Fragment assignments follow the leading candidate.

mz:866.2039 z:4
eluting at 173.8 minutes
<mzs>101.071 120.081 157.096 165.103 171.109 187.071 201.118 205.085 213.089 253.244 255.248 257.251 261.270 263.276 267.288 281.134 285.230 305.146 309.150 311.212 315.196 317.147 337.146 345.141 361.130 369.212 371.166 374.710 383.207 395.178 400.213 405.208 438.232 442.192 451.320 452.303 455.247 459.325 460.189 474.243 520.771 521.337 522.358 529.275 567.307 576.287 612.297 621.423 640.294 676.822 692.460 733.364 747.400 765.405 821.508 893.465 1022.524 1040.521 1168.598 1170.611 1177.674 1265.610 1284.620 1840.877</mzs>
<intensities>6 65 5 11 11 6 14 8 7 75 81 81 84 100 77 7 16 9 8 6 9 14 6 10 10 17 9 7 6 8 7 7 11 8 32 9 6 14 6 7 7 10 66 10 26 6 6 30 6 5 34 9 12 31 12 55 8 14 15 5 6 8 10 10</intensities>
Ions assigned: 101.071 [Imm-Q], 120.081 [Imm-F], 311.212 [y3²⁺], 345.141 [internal TGAD], 442.192 [internal DPTQ], 451.320 [y1], 522.358 [y2], 567.307 [b2], 621.423 [y3], 692.460 [y4], 747.400 [b4-H2O], 765.405 [b4], 821.508 [y5], 893.465 [b5], 1022.524 [b6-H2O], 1040.521 [b6], 1168.598 [b7], 1177.674 [y9], 1265.610 [b8-H2O], 1840.877 [b13]
Best candidate: [TMTpro]-FDPTQFQDC[Carbamidomethyl]IVQGLTETGADLEAVAK[TMTpro]
Probability correct: 90%
PTMs: a TMTpro tag on the N-terminus, carbamidomethylation on C9 and a TMTpro tag on K26; Elemental formula: C140[13C]14H243N33[15N]4O50S; Theoretical neutral mass: 3460.7681 Da; Precursor mass error: +5.3 ppm; Neutral mass: 3460.786 Da

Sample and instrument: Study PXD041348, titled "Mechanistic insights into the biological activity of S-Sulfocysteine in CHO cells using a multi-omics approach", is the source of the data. Sample origin: Cricetulus griseus. Digestion: trypsin. Recorded on timsTOF Pro.